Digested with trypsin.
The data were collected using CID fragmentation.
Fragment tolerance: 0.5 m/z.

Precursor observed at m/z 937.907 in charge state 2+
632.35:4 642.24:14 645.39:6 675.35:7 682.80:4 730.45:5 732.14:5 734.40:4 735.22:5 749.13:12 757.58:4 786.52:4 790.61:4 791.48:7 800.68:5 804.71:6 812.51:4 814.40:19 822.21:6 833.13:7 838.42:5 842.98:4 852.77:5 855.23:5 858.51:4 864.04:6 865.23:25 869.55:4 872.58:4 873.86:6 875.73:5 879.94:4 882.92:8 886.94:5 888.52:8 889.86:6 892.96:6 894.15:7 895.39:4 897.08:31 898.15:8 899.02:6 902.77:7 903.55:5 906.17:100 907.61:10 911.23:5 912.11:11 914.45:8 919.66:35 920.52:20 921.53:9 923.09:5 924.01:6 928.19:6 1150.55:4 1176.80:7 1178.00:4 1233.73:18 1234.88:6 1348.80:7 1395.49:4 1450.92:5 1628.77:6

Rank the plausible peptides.
#1 M[Oxidation]TYDDGEKEEYHLTK - 99%

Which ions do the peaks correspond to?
{"642.24": "b5+", "749.13": "b12-H2O++", "790.61": "y6+", "919.66": "y7+", "920.52": "y7+ M+1", "1176.80": "y9+", "1178.00": "y9+ M+1", "1233.73": "y10+", "1234.88": "y10+ M+1", "1348.80": "y11+"}

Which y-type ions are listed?
y6, y7, y9, y10 and y11.

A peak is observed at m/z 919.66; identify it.
m/z 919.66 = y7+; the last 7 residues (EEYHLTK), charge 1+.